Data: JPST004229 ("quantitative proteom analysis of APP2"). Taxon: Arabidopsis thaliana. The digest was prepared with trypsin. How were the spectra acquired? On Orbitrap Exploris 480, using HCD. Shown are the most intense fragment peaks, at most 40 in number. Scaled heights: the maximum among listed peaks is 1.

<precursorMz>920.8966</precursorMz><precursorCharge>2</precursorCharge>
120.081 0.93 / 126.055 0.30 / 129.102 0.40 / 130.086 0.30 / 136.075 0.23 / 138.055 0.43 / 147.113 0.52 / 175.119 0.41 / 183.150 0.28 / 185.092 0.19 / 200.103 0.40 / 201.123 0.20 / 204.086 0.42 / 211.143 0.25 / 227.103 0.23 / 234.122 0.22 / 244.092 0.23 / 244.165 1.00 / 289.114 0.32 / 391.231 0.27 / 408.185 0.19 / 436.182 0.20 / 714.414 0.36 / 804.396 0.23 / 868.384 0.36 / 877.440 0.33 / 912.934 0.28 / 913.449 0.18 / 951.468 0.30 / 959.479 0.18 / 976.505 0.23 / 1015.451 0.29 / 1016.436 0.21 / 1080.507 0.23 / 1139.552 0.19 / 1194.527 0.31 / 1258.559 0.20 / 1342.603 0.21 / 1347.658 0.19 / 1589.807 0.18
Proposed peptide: SSNFFNEFGM(+15.99)DSAFPK 99%
Theoretical neutral mass: 1839.7774 Da; Intensity explained: 39%; Bond coverage: 7 of 15; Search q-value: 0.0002; Precursor neutral mass: 1839.779 Da
Fragment ions: 120.081 imm. F; 129.102 y1-H2O; 130.086 y1-NH3; 147.113 y1; 244.165 y2; 289.114 b3; 391.231 y3; 408.185 a4; 436.182 b4; 868.384 y8; 1015.451 y9